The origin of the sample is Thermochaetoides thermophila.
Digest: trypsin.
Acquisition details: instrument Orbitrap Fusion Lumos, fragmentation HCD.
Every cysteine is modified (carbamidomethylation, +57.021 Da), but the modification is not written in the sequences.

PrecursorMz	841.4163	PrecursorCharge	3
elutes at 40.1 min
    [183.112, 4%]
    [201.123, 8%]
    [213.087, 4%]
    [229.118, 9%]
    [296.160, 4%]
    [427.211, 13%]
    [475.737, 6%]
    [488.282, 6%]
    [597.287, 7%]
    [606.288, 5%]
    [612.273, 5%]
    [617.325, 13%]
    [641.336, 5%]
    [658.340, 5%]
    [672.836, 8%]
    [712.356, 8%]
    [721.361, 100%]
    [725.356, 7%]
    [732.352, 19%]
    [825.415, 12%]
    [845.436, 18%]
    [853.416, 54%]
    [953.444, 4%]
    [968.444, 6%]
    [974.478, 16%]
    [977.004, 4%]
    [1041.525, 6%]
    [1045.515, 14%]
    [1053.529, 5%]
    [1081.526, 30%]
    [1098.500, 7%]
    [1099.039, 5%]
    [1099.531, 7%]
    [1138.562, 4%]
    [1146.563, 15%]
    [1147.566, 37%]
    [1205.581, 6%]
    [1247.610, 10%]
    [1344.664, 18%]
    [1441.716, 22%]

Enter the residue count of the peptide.
22 amino acid residues.

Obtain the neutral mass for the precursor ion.
2521.227 Da [(m/z − 1.00728) × 3].

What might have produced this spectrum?
IDPDENRLQPPTTAEIDELAER (secure)

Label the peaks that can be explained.
a2+: 201.123
internal-DP: 213.087
b2+: 229.118
internal-PPT: 296.160
y4+: 488.282
internal-PPTTAE: 597.287
internal-PDENR: 612.273
y5+: 617.325
y12++: 672.836
y13-H2O++: 712.356
y13++: 721.361
internal-PDENRL: 725.356
y6+: 732.352
y7+: 845.436
y8+: 974.478
y17++: 977.004
y18++: 1041.525
y9+: 1045.515
a9+: 1053.529
b9+: 1081.526
y19++: 1099.039
y19++ M+1: 1099.531
y20-H2O++: 1138.562
y10+: 1146.563
y20++: 1147.566
y11+: 1247.610
y12+: 1344.664
y13+: 1441.716